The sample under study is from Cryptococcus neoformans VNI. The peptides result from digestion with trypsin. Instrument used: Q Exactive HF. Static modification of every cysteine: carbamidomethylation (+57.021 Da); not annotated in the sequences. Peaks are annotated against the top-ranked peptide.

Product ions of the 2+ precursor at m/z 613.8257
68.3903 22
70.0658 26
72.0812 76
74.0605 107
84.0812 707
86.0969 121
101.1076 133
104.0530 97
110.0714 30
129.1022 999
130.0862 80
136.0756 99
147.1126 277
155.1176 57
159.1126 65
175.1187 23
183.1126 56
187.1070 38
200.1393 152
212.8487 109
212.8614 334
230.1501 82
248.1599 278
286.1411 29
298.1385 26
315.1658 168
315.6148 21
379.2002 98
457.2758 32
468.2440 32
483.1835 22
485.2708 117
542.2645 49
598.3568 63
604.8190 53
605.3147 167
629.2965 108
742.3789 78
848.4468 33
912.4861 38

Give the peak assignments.
147.1126 -> y1, 248.1599 -> y2, 379.2002 -> y3, 542.2645 -> y4, 629.2965 -> y5, 742.3789 -> y6, 912.4861 -> y8, 200.1393 -> b2, 315.1658 -> b3, 485.2708 -> b5, 598.3568 -> b6, 848.4468 -> b8, 129.1022 -> y1-18, 130.0862 -> y1-17, 230.1501 -> y2-18, 183.1126 -> b2-17, 298.1385 -> b3-17, 468.2440 -> b5-17, 101.1076 -> a1, 457.2758 -> a5, 604.8190 -> parent-18^2, 605.3147 -> parent-17^2, 286.1411 -> DGI internal, 74.0605 -> immonium T, 84.0812 -> immonium K-17, 86.0969 -> immonium L/I, 104.0530 -> immonium M, 136.0756 -> immonium Y

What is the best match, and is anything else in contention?
KADGIISYMTK [very high, 99%]

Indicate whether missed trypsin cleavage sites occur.
1: after K1.

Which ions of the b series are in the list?
b2, b3, b5, b6 and b8.

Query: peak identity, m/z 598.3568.
The ion observed at m/z 598.3568 is b6. It represents the first 6 residues (KADGII), charge 1+.